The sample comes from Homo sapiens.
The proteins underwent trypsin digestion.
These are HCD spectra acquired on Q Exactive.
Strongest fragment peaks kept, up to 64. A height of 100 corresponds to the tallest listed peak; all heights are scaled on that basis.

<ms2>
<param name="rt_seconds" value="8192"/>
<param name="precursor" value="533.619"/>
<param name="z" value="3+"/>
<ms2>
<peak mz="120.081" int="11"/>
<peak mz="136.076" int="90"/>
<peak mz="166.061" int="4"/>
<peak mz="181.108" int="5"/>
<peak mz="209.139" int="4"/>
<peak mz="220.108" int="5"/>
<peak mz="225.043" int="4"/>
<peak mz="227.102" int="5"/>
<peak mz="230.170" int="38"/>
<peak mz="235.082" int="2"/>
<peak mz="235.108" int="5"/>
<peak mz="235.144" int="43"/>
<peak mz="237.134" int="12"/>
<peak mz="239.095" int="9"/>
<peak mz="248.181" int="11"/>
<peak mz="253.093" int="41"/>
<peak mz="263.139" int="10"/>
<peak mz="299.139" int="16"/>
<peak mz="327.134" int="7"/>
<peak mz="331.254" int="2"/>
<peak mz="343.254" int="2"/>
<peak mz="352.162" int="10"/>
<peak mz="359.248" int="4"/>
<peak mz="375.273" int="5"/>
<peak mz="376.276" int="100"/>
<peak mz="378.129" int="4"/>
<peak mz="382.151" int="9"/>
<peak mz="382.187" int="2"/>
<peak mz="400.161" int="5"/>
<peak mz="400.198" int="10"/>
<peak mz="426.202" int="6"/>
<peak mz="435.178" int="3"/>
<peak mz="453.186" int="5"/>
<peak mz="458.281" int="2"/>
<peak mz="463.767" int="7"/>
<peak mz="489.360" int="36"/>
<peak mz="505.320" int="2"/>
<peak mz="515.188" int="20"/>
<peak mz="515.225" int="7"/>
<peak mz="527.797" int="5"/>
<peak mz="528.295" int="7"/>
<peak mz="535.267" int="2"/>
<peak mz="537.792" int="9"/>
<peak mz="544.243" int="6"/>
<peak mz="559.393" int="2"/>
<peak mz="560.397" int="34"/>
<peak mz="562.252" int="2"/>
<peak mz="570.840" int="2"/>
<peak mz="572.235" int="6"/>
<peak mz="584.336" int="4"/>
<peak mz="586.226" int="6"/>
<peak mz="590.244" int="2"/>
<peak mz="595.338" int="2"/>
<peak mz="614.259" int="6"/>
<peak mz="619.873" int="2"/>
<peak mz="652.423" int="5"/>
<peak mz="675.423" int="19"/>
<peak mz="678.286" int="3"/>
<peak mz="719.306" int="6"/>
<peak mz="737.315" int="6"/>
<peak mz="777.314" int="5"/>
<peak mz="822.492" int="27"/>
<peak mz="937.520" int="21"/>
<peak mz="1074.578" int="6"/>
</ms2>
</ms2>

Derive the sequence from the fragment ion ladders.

Taking the precursor at m/z 533.619 with its charge of 3+, we get a neutral mass of 1597.835 Da.

Starting from water plus a proton (19.018), the y series reads from the C-terminus:
y1 376.276: +357.258 = K(+229.16)
y2 489.360: +113.084 = L/I
y3 560.397: +71.037 = A
y4 675.423: +115.026 = D
y5 822.492: +147.069 = F
y6 937.520: +115.028 = D
y7 1074.578: +137.058 = H
What remains between the final y ion and the whole peptide (MH+)? 524.26 = a gap, left open

Reading from the N-terminal end, the b series starts at a proton (1.007):
b2 263.139: +262.132 = a gap, perhaps V + Y
b3 426.202: +163.063 = Y

Between the cleavages of b 426.202 and y 1074.578, by the precursor mass: 99.07 = V

Together the steps give [262.132]YVHDFDALK(+229.16), with each open stretch written as its mass. L = Leu or Ile.

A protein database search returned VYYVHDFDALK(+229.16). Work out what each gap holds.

262.132 = VY (calculated 262.132)
The whole peptide comes to 1597.834 Da, against 1597.835 measured.

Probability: 0.99
Identified fragments:
y1	376.276
y2	489.360
y3	560.397
y4	675.423
y5	822.492
y6	937.520
y7	1074.578
y7 2+	537.792
b2	263.139
b3	426.202
y1-NH3	359.248
a2	235.144
int(VH-CO)	209.139
int(VH)	237.134
int(HD)	253.093
int(YY-CO)	299.139
int(YY)	327.134
int(VHD)	352.162
int(DFD)	378.129
int(HDF)	400.161
int(YVH)	400.198
int(HDFD)	515.188
int(YVHD)	515.225
imm. F	120.081
imm. Y	136.076
tag ion	230.170